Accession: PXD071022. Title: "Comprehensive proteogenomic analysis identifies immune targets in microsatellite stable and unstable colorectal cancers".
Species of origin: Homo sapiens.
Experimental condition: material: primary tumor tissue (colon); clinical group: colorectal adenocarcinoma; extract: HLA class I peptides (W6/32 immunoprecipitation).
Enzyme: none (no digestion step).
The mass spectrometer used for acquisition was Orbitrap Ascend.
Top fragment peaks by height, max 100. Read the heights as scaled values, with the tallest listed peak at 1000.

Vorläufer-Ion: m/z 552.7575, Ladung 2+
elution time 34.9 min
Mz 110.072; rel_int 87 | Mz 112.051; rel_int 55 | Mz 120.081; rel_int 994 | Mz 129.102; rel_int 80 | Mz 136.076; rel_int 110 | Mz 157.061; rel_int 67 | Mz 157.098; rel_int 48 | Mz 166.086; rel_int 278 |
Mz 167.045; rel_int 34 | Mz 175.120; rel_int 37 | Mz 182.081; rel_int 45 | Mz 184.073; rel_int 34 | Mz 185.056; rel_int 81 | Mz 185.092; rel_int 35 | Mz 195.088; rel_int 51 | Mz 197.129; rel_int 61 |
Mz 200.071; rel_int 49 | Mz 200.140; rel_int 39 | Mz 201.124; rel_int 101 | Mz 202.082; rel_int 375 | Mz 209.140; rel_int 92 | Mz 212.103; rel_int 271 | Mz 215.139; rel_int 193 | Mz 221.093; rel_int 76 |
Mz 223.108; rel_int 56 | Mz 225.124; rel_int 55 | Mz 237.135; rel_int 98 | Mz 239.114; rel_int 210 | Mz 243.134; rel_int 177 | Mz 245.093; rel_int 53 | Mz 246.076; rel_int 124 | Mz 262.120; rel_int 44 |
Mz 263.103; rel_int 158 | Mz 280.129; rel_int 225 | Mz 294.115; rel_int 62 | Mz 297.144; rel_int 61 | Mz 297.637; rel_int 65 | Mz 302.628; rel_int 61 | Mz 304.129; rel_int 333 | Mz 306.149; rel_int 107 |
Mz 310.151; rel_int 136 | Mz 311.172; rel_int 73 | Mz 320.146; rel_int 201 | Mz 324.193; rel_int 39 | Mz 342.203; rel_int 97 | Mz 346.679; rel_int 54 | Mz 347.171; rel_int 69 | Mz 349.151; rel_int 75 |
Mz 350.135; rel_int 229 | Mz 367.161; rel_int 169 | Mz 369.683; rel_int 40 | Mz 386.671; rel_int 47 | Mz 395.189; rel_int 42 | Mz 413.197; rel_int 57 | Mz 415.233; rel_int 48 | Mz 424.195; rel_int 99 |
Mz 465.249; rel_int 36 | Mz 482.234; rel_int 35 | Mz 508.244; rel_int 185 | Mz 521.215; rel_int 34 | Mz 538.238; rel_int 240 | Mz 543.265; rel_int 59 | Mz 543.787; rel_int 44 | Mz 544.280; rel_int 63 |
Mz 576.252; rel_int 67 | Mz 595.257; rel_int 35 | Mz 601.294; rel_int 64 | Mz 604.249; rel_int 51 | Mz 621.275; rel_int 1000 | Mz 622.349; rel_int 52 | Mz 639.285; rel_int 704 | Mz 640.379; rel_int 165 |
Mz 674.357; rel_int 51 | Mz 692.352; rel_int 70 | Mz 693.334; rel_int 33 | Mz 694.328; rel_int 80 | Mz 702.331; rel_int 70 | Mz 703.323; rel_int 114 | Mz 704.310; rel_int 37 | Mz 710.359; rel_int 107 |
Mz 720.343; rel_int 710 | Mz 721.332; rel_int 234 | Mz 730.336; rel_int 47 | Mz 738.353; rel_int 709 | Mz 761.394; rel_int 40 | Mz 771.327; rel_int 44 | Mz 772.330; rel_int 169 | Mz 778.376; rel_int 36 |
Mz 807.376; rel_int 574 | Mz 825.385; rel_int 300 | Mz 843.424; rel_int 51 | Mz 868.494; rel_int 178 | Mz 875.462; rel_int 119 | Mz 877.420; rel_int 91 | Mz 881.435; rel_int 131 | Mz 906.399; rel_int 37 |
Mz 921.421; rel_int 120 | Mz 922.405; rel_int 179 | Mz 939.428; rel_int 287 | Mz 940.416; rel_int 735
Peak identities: 166.086 is y1 | 280.129 is y2 | 367.161 is y3 | 239.114 is b2 | 310.151 is b3 | 424.195 is b4 | 538.238 is b5 | 639.285 is b6 | 320.146 is b6++ | 738.353 is b7 | 369.683 is b7++ | 825.385 is b8 | 413.197 is b8++ | 939.428 is b9 | 262.120 is y2-H2O | 263.103 is y2-NH3 | 349.151 is y3-H2O | 350.135 is y3-NH3 | 521.215 is b5-NH3 | 621.275 is b6-H2O | 720.343 is b7-H2O | 721.332 is b7-NH3 | 807.376 is b8-H2O | 921.421 is b9-H2O | 922.405 is b9-NH3 | 710.359 is a7 | 184.073 is int. SN-H2O | 201.124 is int. TV | 202.082 is int. SN | 110.072 is H immonium | 120.081 is F immonium
Suggested sequence: THANNTVSNF
How sure: 0.99
PTMs: none
Monoisotopic mass: 1103.4996 Da
Error: +0.8 ppm
Intensity explained: 59%
Bonds covered: 8 of 9
Species: Homo sapiens